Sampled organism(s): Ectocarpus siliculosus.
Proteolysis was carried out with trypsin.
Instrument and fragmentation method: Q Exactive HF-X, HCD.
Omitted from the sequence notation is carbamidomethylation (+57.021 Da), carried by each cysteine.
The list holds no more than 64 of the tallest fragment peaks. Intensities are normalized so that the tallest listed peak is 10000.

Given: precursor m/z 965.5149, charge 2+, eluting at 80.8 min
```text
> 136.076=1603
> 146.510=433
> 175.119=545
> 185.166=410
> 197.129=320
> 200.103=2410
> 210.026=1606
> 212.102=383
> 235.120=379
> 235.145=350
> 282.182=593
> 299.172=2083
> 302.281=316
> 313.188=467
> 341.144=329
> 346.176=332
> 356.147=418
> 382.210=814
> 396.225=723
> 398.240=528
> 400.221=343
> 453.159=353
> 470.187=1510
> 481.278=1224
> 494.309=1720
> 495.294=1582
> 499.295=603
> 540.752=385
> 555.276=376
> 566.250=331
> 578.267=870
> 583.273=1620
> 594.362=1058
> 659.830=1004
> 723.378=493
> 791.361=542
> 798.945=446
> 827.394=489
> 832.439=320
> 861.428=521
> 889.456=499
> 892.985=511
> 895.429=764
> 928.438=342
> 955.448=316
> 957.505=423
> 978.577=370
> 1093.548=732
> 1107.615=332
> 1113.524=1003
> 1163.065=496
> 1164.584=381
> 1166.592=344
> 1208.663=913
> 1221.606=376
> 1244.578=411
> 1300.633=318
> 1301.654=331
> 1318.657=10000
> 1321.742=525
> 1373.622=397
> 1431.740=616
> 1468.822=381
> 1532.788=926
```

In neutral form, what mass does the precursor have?
From (m/z − 1.00728) × 2 we get 1929.015 Da.

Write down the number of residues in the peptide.
The peptide has 20 residues.

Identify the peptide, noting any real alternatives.
AQVVTIPGAGFGPGGEGFLR
P(correct): 99%

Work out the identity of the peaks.
175.119: y1; 200.103: b2; 212.102: internal-GPG; 299.172: b3; 341.144: internal-PGGE; 398.240: b4; 481.278: b5-18; 594.362: b6-18; 659.830: y14^2+; 832.439: y8; 889.456: y9; 1093.548: y11; 1164.584: y12; 1221.606: y13; 1318.657: y14; 1431.740: y15; 1532.788: y16

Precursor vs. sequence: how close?
Compared with the calculated m/z (965.5127), the error amounts to +2.3 ppm.

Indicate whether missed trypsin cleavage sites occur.
Zero.

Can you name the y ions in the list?
y1, y8, y9, y11, y12, y13, y14, y15 and y16.

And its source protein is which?
LL-diaminopimelate aminotransferase diaminopimelate aminotransferase (DAPAT, D7FJC6), residues 427 to 446.